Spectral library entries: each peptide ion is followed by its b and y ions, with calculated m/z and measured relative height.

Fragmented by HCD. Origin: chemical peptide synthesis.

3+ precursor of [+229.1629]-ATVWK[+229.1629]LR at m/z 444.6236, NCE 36
175.119 100 y1
288.203 8 y2
301.207 21 b1
323.234 2 y3(2+)
402.255 44 b2
416.274 7 y4(2+)
465.808 7 y5(2+)
501.323 49 b3
516.332 21 y6(2+)
522.834 100 b5(2+)
579.376 39 b6(2+)
645.461 3 y3
687.403 14 b4
831.540 10 y4
930.609 3 y5

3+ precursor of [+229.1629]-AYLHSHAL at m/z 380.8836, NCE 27
132.102 48 y1
203.139 28 y2
282.648 25 y5(2+)
301.207 26 b1
340.198 14 y3
357.710 23 b4(2+)
401.226 20 b5(2+)
427.230 28 y4
464.271 97 b2
469.756 100 b6(2+)
505.274 46 b7(2+)
564.289 23 y5
577.355 68 b3
714.414 26 b4
801.446 42 b5

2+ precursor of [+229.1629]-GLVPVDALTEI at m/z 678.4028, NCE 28
132.102 2 y1
261.145 12 y2
362.192 21 y3
400.276 6 b2
475.276 2 y4
499.344 100 b3
695.465 29 b5
810.492 62 b6
857.461 4 y8
881.529 93 b7
994.613 56 b8
1095.661 24 b9
1224.704 2 b10

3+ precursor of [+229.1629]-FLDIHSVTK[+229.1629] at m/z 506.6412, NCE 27
376.276 12 y1
400.745 37 y5(2+)
428.250 66 b5(2+)
457.287 100 y6(2+)
471.766 52 b6(2+)
477.323 54 y2
490.323 1 b2
521.300 7 b7(2+)
571.824 3 b8(2+)
576.392 25 y3
605.350 76 b3
663.424 49 y4
718.434 27 b4